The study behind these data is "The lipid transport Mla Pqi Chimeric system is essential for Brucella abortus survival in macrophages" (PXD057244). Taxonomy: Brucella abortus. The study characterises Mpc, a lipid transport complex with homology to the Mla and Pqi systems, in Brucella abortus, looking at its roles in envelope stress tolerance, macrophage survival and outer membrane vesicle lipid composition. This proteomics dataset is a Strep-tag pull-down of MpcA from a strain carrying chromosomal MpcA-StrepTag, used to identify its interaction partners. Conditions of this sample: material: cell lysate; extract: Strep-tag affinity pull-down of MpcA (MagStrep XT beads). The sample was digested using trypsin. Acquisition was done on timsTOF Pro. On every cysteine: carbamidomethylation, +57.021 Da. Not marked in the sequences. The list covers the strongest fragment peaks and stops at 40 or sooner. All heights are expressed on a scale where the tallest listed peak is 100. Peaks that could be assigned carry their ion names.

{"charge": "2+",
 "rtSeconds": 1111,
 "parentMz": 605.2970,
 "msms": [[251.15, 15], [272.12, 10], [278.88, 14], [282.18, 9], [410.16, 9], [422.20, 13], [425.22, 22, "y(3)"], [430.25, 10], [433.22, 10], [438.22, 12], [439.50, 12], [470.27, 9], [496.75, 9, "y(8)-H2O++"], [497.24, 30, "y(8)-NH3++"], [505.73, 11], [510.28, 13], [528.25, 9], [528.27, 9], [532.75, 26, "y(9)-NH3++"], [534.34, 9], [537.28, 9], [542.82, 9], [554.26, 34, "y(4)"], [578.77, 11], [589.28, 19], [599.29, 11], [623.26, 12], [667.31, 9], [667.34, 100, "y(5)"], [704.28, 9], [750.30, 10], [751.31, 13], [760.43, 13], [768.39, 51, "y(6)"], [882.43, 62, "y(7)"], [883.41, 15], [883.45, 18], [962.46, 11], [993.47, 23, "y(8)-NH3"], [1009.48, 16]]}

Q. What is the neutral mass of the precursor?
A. 1208.579 Da, the result of (m/z minus 1.00728) times 2.

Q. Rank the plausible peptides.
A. GAAQNTLESYR, near certain

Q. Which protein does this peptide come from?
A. Tyrosine recombinase XerD (xerD, P0C122), residues 21 to 31.

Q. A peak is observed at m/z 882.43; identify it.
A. m/z 882.43 represents y(7), namely the last 7 residues (NTLESYR), charge 1+.

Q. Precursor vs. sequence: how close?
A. The mass error is +0.7 ppm, as the calculated m/z is 605.2966.

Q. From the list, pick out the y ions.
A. y3, y4, y5, y6 and y7.